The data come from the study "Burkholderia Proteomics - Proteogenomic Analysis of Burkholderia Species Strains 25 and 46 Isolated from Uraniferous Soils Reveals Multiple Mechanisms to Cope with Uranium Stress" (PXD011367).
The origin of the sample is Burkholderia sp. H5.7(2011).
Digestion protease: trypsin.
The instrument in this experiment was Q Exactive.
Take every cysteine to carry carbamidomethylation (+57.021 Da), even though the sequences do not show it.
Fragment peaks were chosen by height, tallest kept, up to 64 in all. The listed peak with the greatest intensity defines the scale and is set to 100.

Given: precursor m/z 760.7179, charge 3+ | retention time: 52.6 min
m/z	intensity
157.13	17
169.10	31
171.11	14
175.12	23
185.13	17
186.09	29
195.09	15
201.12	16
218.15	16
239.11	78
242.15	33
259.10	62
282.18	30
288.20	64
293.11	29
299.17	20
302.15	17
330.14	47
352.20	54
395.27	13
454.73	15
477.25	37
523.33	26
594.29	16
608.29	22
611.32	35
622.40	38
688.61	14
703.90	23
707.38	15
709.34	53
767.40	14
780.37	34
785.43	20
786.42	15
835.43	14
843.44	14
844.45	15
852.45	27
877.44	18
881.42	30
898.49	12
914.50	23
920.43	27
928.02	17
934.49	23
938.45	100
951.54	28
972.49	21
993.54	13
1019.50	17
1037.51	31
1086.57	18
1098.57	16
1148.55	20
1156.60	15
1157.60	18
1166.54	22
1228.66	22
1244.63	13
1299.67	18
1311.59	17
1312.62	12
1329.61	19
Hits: {"SGNAPAILQVYEVGTATMMQAK": 0.99}
Mods: none
Precursor error: +1.3 ppm
Matched intensity: 54%
Bonds covered: 13 of 21
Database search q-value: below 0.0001
Peak assignments: 157.13 -> internal AI-CO, 169.10 -> internal AP, 185.13 -> internal AI, 186.09 -> internal NA, 201.12 -> y2-NH3, 218.15 -> y2, 242.15 -> internal LQ, 259.10 -> b3, 282.18 -> internal PAI, 293.11 -> internal YE, 302.15 -> a4, 330.14 -> b4, 395.27 -> internal PAIL, 477.25 -> y4, 523.33 -> internal PAILQ, 594.29 -> b7-NH3, 608.29 -> y5, 611.32 -> b7, 707.38 -> b8-NH3, 709.34 -> y6, 780.37 -> y7, 852.45 -> b9, 881.42 -> y8, 920.43 -> y9-H2O, 938.45 -> y9, 951.54 -> b10, 1019.50 -> y10-H2O, 1037.51 -> y10, 1148.55 -> y11-H2O, 1329.61 -> y12